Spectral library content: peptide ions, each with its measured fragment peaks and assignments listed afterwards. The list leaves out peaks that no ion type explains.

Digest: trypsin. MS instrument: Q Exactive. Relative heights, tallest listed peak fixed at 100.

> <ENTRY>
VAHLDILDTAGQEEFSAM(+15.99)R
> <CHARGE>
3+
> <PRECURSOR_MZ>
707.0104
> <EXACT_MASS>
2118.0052
175.1191[78] y1
186.0875[51] internal GQ
199.0712[38] internal DT-H2O
201.1232[28] internal LD-CO
217.0822[28] internal DT
229.1181[26] internal LD
241.0818[36] internal EE-H2O
259.0920[26] internal EE
308.1717[38] b3
393.1910[27] y3
416.2249[59] y4-CH4SO
480.2236[80] y4
536.2829[67] b5
563.2942[73] y5-CH4SO
627.2915[87] y5
649.3670[100] b6
692.3376[80] y6-CH4SO
756.3357[56] y6
762.4506[48] b7
821.3787[55] y7-CH4SO
877.4786[53] b8
885.3759[75] y7
960.5143[35] b9-H2O
978.5245[26] b9
1006.4602[50] y9-CH4SO
1070.4530[29] y9
Conf.: 99%